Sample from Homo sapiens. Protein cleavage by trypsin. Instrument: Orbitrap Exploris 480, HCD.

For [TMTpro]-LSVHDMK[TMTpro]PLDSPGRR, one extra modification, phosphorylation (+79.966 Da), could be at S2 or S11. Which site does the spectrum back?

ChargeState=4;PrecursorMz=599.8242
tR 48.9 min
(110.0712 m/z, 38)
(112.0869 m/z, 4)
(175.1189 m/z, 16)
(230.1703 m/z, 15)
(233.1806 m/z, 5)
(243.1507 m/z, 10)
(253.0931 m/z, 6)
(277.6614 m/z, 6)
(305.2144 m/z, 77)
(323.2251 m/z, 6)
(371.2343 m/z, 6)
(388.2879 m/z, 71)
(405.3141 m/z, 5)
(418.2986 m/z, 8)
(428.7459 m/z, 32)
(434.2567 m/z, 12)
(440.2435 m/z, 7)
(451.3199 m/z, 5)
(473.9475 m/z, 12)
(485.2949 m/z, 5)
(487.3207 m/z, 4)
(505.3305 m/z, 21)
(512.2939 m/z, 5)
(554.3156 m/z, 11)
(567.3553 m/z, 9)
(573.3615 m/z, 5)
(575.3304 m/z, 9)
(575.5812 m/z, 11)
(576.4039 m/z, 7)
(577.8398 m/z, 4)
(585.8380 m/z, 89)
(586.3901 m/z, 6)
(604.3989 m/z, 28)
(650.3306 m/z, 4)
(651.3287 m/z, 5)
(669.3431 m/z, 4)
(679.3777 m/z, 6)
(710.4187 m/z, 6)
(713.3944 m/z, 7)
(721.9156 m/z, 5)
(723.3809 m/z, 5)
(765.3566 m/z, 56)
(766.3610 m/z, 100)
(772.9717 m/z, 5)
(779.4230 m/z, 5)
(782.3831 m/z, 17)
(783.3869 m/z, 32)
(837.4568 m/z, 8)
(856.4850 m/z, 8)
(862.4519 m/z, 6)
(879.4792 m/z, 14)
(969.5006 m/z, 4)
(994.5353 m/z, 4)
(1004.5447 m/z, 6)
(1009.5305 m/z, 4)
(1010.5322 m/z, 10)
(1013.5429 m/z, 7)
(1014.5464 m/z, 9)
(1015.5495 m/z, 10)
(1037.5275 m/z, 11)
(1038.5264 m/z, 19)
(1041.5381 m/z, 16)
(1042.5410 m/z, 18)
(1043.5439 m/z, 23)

The answer is S11, corresponding to [TMTpro]-LSVHDMK[TMTpro]PLDS[Phospho]PGRR. b5 2+ at 428.7459, b2 at 505.3305 and b3 at 604.3989 can be explained by S11 but not by S2.

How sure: almost certain
Annotation: 110.0712 is imm. H, 112.0869 is imm. R-NH3, 175.1189 is y1, 243.1507 is y4 2+, 277.6614 is y5-H3PO4 2+, 305.2144 is cleaved tag, 371.2343 is b4 2+, 418.2986 is b1, 428.7459 is b5 2+, 440.2435 is y8-H3PO4 2+, 473.9475 is b7 3+, 485.2949 is y4, 487.3207 is b2-H2O, 505.3305 is b2, 554.3156 is y5-H3PO4, 575.3304 is parent-H3PO4 4+, 575.5812 is parent-H3PO4 4+ iso1, 576.4039 is a3, 586.3901 is b3-H2O, 604.3989 is b3, 669.3431 is y6-H3PO4, 679.3777 is internal-DMK[TMTpro], 710.4187 is b7 2+, 721.9156 is y10-H3PO4 2+, 779.4230 is y11-H3PO4 2+, 856.4850 is b5, 879.4792 is y8-H3PO4